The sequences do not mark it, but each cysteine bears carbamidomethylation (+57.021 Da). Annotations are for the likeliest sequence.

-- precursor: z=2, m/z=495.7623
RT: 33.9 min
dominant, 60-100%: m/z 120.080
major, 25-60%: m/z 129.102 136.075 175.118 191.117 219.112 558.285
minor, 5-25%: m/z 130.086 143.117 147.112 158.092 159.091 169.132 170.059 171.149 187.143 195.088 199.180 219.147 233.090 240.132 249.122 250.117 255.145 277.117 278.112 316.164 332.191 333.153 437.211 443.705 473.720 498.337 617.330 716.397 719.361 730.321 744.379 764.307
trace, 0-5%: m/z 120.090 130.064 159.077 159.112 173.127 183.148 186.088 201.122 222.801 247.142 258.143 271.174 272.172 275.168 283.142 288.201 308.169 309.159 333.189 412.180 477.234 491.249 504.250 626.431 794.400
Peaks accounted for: 120.08 = imm F, 129.10 = y1-H2O, 130.09 = y1-NH3, 147.11 = y1, 219.15 = a2, 247.14 = b2, 258.14 = y2-NH3, 275.17 = y2, 316.16 = b3-H2O, 332.19 = y3, 412.18 = internal PEGQ, 558.29 = y5, 744.38 = y7
Putative IDs:
  VFSVPEGQK	98%
Modified residues: none | Molecular formula: C45H71N11O14 | Calculated mass: 989.5182 Da | Precursor mass error: -8.2 ppm | Cleavages seen: 5 of 8 | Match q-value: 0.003 | Species: Mus musculus | Neutral mass: 989.510 Da | Residues the ladder does not order: V1-F2, S3-V4, P5-E6
Likely also present: HGIEYQEKPLLR/3 at m/z 494.94, with 175.12 = y1, 195.09 = b2, 288.20 = y2, 308.17 = b3, 437.21 = b4, 498.34 = y4, 626.43 = y5

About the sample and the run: Source species: Mus musculus. The sample: material: male germ cells; fraction: fraction 2. The protease here was trypsin. Note that the data were acquired on Q Exactive HF with HCD fragmentation.